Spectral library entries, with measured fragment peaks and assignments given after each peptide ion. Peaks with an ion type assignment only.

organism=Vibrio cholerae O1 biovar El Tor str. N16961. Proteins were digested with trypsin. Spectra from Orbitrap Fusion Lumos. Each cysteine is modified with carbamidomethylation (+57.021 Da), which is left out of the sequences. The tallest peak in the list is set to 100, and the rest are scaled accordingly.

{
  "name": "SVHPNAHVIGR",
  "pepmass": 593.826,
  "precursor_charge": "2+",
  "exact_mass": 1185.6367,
  "mz_values": [110.072, 159.113, 175.118, 232.140, 235.119, 306.156, 324.167, 345.225, 383.721, 420.200, 432.246, 444.295, 500.775, 519.266, 581.354, 584.819, 585.313, 606.301, 632.351, 652.390, 749.399, 766.431, 842.424, 846.462, 863.484, 1000.542],
  "intensity_values": [23, 3, 2, 2, 3, 21, 34, 2, 1, 1, 16, 2, 25, 2, 3, 1, 2, 1, 1, 3, 2, 6, 1, 3, 100, 4],
  "annotation": ["H immonium", "a(2)+", "y(1)+", "y(2)+", "int(HP)", "b(3)-H2O+", "b(3)+", "y(3)+", "y(7)++", "int(HPNA)", "y(8)++", "y(4)+", "y(9)++", "int(PNAHV)", "y(5)+", "precursor-H2O++", "precursor-NH3++", "b(6)+", "int(PNAHVI)", "y(6)+", "y(7)-NH3+", "y(7)+", "b(8)+", "y(8)-NH3+", "y(8)+", "y(9)+"]
}
Probability: 99%

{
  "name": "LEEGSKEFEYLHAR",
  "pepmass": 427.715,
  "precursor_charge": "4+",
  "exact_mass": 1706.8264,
  "mz_values": [102.055, 110.072, 120.081, 136.076, 158.093, 175.119, 192.111, 215.139, 243.134, 246.157, 248.654, 383.215, 496.301, 659.363, 788.404, 935.479, 1064.517],
  "intensity_values": [26, 24, 45, 77, 13, 87, 34, 44, 22, 34, 14, 100, 52, 45, 22, 18, 15],
  "annotation": ["E immonium", "H immonium", "F immonium", "Y immonium", "y(1)-NH3+", "y(1)+", "y(3)++", "a(2)+", "b(2)+", "y(2)+", "y(4)++", "y(3)+", "y(4)+", "y(5)+", "y(6)+", "y(7)+", "y(8)+"]
}
Probability: 99%

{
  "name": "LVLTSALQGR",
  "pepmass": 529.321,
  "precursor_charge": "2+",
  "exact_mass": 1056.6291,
  "mz_values": [101.071, 175.119, 185.165, 213.160, 473.285, 631.354, 732.401, 845.484],
  "intensity_values": [12, 47, 81, 48, 10, 37, 48, 100],
  "annotation": ["Q immonium", "y(1)+", "a(2)+", "b(2)+", "y(4)+", "y(6)+", "y(7)+", "y(8)+"]
}
Probability: 99%